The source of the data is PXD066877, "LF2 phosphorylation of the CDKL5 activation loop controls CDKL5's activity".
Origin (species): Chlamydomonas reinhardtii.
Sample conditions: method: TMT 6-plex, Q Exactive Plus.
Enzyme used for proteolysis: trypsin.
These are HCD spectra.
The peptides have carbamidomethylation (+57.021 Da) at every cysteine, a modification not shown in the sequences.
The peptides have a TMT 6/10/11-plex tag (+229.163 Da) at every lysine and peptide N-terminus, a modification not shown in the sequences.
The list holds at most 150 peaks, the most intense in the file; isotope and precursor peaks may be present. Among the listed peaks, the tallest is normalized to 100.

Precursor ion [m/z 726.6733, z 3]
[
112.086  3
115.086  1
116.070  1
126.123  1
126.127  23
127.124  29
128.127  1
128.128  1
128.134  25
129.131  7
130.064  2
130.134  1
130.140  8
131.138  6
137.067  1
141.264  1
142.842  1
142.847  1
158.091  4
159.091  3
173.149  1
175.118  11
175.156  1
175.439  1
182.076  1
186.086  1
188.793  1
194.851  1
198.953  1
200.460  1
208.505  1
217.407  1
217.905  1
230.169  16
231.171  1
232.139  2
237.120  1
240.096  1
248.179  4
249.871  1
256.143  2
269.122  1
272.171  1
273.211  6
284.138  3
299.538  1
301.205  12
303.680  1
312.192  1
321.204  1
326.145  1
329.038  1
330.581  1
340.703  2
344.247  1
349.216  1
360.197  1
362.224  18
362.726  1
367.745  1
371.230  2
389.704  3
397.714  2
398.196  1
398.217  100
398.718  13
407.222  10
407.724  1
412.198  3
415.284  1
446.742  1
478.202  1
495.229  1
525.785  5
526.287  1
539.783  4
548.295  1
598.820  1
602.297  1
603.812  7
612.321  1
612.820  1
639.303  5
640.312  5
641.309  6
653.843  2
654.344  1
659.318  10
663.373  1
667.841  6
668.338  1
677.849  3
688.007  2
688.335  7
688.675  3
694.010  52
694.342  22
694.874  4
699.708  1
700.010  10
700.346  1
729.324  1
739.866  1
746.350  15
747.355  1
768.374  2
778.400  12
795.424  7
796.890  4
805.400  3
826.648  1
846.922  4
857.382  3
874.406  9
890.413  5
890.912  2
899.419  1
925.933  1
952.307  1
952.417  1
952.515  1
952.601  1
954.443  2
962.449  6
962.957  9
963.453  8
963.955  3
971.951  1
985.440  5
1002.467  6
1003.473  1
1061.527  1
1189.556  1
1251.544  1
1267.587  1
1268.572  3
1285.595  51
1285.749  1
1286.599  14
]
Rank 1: APS[Phospho]RGDPWQQSGGGQQGR
Confidence: 99%
PTMs: phosphorylation on S3; Formula: C84[13C]4H138N30[15N]O32P; Calculated mass: 2176.9966 Da; Mass error: +0.7 ppm; Bond coverage: 11 of 17; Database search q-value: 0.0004; Stretches of unproven order: P2-R4, G5-D6, P7-W8, G13-Q15
Fragment matches:
mz,ion
112.086,imm(R-NH3)
126.123,reporter
126.127,reporter
127.124,reporter
128.127,reporter
128.128,reporter
128.134,reporter
129.131,reporter
130.134,reporter
130.140,reporter
131.138,reporter
158.091,y1-NH3
159.091,imm(W)
175.118,y1
186.086,internal-GQ
230.169,whole tag
231.171,whole tag+i
232.139,y2
256.143,internal-PW-CO
273.211,a1
284.138,internal-PW
301.205,b1
312.192,b4-H3PO4²⁺
340.703,b5-H3PO4²⁺
360.197,y3
398.217,b6-H3PO4²⁺
398.718,b6-H3PO4²⁺+i
412.198,internal-PWQ
446.742,b7-H3PO4²⁺
539.783,b8-H3PO4²⁺
602.297,y6
603.812,b9-H3PO4²⁺
659.318,y7
667.841,b10-H3PO4²⁺
668.338,b10-H3PO4²⁺+i
694.010,prec-H3PO4³⁺
694.342,prec-H3PO4³⁺+i
729.324,y14²⁺
739.866,b12-H3PO4²⁺
746.350,y8
747.355,y8+i
768.374,b13-H3PO4²⁺
795.424,b6-H3PO4
796.890,b14-H3PO4²⁺
857.382,y9-NH3
874.406,y9
890.413,y17-H3PO4²⁺
890.912,y17-H3PO4²⁺+i
985.440,y10-NH3
1002.467,y10
1003.473,y10+i
1267.587,y12-H2O
1268.572,y12-NH3
1285.595,y12
1286.599,y12+i